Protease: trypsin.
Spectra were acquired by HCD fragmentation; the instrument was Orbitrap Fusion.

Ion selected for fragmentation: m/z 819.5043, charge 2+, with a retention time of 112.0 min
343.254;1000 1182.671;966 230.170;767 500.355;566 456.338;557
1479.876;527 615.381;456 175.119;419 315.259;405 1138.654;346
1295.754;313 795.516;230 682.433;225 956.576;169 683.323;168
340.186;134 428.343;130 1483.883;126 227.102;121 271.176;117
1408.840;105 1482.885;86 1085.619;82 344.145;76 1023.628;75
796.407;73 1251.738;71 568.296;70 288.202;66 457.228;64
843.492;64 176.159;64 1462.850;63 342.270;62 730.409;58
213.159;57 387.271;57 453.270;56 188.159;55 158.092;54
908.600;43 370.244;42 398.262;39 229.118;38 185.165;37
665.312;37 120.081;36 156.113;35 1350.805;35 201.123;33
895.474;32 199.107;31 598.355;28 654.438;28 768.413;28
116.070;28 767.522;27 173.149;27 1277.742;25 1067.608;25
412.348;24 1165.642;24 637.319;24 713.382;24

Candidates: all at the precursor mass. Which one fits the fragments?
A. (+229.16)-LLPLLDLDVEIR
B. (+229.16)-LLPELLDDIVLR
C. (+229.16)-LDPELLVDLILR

(+229.16)-LLPELLDDIVLR, candidate B. Tally of matched b and y ions: 8 for A, 20 for B and 5 for C.

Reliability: 99%
Ions assigned: 175.12 (y1); 288.20 (y2); 387.27 (y3); 500.36 (y4); 615.38 (y5); 730.41 (y6); 843.49 (y7); 956.58 (y8); 1085.62 (y9); 1182.67 (y10); 1295.75 (y11); 343.25 (b1); 456.34 (b2); 682.43 (b4); 795.52 (b5); 908.60 (b6); 1023.63 (b7); 1138.65 (b8); 1251.74 (b9); 1350.81 (b10); 158.09 (y1-NH3); 271.18 (y2-NH3); 370.24 (y3-NH3); 598.36 (y5-NH3); 713.38 (y6-NH3); 1067.61 (y9-H2O); 1165.64 (y10-NH3); 1277.74 (y11-H2O); 315.26 (a1); 428.34 (a2); 654.44 (a4); 767.52 (a5); 185.17 (internal IV-CO); 199.11 (internal PE-CO); 201.12 (internal LD-CO); 213.16 (internal IV); 227.10 (internal PE); 229.12 (internal LD); 340.19 (internal LPE); 344.15 (internal LDD); 453.27 (internal LPEL); 457.23 (internal LLDD); 568.30 (internal PELLD); 683.32 (internal PELLDD); 230.17 (whole tag)